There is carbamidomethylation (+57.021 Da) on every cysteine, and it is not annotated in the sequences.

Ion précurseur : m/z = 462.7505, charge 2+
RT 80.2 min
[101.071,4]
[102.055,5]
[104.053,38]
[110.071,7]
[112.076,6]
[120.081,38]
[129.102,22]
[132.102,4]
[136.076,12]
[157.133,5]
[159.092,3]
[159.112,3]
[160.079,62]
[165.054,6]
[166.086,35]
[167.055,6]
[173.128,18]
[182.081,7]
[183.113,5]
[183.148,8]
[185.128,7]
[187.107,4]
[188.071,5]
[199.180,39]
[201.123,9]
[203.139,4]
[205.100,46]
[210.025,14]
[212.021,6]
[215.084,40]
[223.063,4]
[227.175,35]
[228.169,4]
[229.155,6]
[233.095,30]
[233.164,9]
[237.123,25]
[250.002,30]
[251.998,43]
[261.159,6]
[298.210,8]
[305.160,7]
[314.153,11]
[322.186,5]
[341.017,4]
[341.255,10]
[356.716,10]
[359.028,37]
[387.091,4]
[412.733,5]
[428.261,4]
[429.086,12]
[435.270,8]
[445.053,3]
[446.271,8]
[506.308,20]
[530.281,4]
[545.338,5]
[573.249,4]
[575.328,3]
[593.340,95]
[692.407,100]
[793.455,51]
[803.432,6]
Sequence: MTVSAIRF - very strong, 99%
Modified residues: none
Theoretical neutral mass: 923.4899 Da
Share of listed intensity explained: 54%
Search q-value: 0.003
From protein: Carnitine O-palmitoyltransferase 2, mitochondrial (CPT2, P23786)
Location: 155-162
Protein's organism: Homo sapiens
Precursor neutral mass: 923.486 Da
Stretches of unproven order: none
Identified fragments:
- y(1), 166.086
- y(2), 322.186
- y(3), 435.270
- y(4), 506.308
- y(5), 593.340
- y(6), 692.407
- y(7), 793.455
- b(2), 233.095
- y(2)-NH3, 305.160
- y(5)-H2O, 575.328
- b(2)-H2O, 215.084
- b(3)-H2O, 314.153
- a(2), 205.100
- internal-AI-CO, 157.133
- internal-VS-CO, 159.112
- internal-TV-CO, 173.128
- internal-TV-H2O, 183.113
- internal-AI, 185.128
- internal-VS, 187.107
- internal-TV, 201.123
- internal-SAIR, 428.261
- imm M, 104.053
- imm F, 120.081

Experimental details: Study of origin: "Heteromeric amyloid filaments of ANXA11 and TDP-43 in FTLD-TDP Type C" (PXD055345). Sample source (organism): Homo sapiens. Conditions of this sample: material: prefrontal cortex, sarkosyl-insoluble filament extract; clinical group: FTLD-TDP type C; extract: sarkosyl-insoluble, chymotrypsin digest; fraction: 1. The sample was digested using chymotrypsin. The mass spectrometer used was Q Exactive Plus, with HCD as the fragmentation method.